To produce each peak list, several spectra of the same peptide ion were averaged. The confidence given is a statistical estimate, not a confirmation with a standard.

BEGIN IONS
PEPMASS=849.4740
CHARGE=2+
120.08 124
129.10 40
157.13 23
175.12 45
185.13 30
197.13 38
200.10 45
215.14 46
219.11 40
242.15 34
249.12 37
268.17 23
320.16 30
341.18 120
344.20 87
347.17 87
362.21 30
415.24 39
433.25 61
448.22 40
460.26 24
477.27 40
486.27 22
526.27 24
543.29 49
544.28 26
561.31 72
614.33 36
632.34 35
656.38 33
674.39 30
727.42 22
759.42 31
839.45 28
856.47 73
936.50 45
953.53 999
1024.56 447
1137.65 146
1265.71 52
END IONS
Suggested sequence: LTFAQIAPPPGSMVLR [confident]
Elemental formula: C78H128N20O20S | Cleavages seen: 9 of 15 | Organism: Escherichia coli | Order not shown by the fragments: L1-T2, P10-L15
Annotated peaks: 120.08 (Imm-F) | 157.13 (int(IA-CO)) | 175.12 (y1) | 185.13 (int(IA)) | 197.13 (b2-H2O) | 200.10 (int(AQ)) | 215.14 (b2) | 219.11 (int(FA)) | 242.15 (int(QI)) | 249.12 (int(TF)) | 320.16 (int(TFA)) | 344.20 (b3-H2O) | 347.17 (int(FAQ)) | 362.21 (b3) | 415.24 (b4-H2O) | 433.25 (b4) | 448.22 (int(TFAQ)) | 460.26 (int(FAQI)) | 477.27 (y9++) | 543.29 (b5-H2O) | 544.28 (b5-NH3) | 561.31 (b5) | 656.38 (b6-H2O) | 674.39 (b6) | 727.42 (b7-H2O) | 759.42 (y7) | 839.45 (y8-NH3) | 856.47 (y8) | 936.50 (y9-NH3) | 953.53 (y9) | 1024.56 (y10) | 1137.65 (y11) | 1265.71 (y12)

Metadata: Sample species: Escherichia coli. Spectra were acquired by HCD fragmentation.